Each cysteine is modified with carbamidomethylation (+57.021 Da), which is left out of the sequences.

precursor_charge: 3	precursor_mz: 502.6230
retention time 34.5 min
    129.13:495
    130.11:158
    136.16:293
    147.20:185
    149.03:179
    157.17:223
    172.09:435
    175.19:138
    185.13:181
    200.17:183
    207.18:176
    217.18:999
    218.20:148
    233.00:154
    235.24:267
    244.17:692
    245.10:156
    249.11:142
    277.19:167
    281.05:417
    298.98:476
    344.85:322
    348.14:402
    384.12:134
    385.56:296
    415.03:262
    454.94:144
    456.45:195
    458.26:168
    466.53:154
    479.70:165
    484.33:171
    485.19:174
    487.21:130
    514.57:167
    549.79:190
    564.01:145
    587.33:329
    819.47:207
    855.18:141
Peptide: MLYALAQKPFVPK
Match probability: 99%
Modifications: none | Chemical formula: C73H116N16O16S | Calculated mass: 1504.8476 Da | Matched intensity: 39% | Backbone bonds with an ion: 7 of 12 | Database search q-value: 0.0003 | From protein: Phenylalanine--tRNA ligase alpha subunit, cytoplasmic (At4g39280, Q9T034)
Peak assignments:
217.18 → a2
244.17 → y2
129.13 → y1-18
172.09 → y3^2
587.33 → y5
136.16 → immonium Y
549.79 → y10^2
147.20 → y1
458.26 → y8^2
514.57 → y9^2

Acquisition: The specimen is from Arabidopsis thaliana. The sample: treatment: CLE45 peptide; material: seedlings; dose: 20 nM; time: 2 h treatment; extract: anti-GFP immunoprecipitate, MAKR5 gel band 60-100 kDa. The proteins underwent trypsin digestion. Tandem mass spectra were obtained on Orbitrap Fusion. Fragment masses are of low resolution, good to about 0.5 m/z.